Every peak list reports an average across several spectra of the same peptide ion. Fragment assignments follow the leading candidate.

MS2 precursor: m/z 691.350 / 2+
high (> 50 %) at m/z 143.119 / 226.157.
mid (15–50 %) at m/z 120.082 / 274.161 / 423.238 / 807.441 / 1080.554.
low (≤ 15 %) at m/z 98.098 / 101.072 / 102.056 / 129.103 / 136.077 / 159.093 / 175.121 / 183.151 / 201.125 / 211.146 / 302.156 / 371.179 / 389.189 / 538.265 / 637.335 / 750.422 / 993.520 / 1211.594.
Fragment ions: 175.12 -> y_1; 423.24 -> y_3; 538.27 -> y_4; 637.34 -> y_5; 750.42 -> y_6; 807.44 -> y_7; 993.52 -> y_8; 1080.55 -> y_9; 1211.59 -> y_10; 302.16 -> b_2; 389.19 -> b_3; 371.18 -> b_3-H2O; 143.12 -> a_1; 274.16 -> a_2; 120.08 -> F immonium; 159.09 -> W immonium
Proposed peptides:
#1 (+57.02)-LMSWGLVDTFR: 0.75
#2 LM(+57.02)SWGLVDTFR: 0.25
The peaks do not settle the modification site.

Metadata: The sample comes from Escherichia coli. Method used for fragmentation: HCD.